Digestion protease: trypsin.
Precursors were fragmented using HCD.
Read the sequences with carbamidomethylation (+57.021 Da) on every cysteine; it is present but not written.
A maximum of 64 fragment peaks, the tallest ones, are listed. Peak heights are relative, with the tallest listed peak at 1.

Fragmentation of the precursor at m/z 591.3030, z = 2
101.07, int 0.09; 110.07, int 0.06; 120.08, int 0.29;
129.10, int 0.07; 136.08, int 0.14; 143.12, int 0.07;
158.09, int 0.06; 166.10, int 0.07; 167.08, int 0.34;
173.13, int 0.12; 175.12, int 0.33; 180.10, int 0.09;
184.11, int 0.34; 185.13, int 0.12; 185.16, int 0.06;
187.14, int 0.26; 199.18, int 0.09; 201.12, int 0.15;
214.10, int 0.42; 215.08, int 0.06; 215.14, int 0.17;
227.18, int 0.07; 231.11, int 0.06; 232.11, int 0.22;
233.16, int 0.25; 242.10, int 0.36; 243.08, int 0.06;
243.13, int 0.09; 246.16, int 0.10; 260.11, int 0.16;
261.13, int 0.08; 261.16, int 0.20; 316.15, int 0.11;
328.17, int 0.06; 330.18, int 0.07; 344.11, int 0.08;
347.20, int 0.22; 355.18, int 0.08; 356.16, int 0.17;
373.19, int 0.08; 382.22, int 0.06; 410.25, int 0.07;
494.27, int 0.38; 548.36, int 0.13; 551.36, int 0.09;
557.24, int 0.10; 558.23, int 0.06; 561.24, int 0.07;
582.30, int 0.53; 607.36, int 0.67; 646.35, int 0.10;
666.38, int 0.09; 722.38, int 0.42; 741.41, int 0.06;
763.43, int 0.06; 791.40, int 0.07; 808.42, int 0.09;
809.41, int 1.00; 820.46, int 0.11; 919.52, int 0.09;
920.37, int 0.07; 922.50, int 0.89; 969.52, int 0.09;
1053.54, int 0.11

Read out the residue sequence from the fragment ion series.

The precursor ion (m/z 591.3030, charge 2+) has a neutral mass of 1180.591 Da.

y ions, from the C-terminus, starting at water plus a proton (19.018):
y1 175.12: +156.10 = R
y2 246.16: +71.04 = A
y3 347.20: +101.04 = T
y4 494.27: +147.07 = F
y5 607.36: +113.09 = L/I
y6 722.38: +115.02 = D
y7 809.41: +87.03 = S
y8 922.50: +113.09 = L/I
y9 1053.54: +131.04 = M
Remaining mass between the last y ion and MH+: 128.06 = Q

Starting from a proton (1.007), the b series reads from the N-terminus:
b2 260.11: +259.10 = a gap that may be C(+57.02) + V, or M + Q (this step gives no order)
b3 373.19: +113.08 = L/I

Sequence matched: QMLSDLFTAR (theoretical mass 1180.591 Da). These steps cannot tell L from I.

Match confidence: 99%
Peak assignments:
101.07 → a1
120.08 → imm F
158.09 → y1-NH3
173.13 → int(LS-CO)
175.12 → y1
201.12 → int(LS)
232.11 → a2
233.16 → int(LF-CO)
242.10 → b2-H2O
243.08 → b2-NH3
246.16 → y2
260.11 → b2
261.16 → int(LF)
316.15 → int(LSD)
330.18 → y3-NH3
347.20 → y3
355.18 → b3-H2O
356.16 → b3-NH3
373.19 → b3
494.27 → y4
557.24 → b5-H2O
558.23 → b5-NH3
582.30 → p-H2O^2
607.36 → y5
722.38 → y6
791.40 → y7-H2O
809.41 → y7
922.50 → y8
1053.54 → y9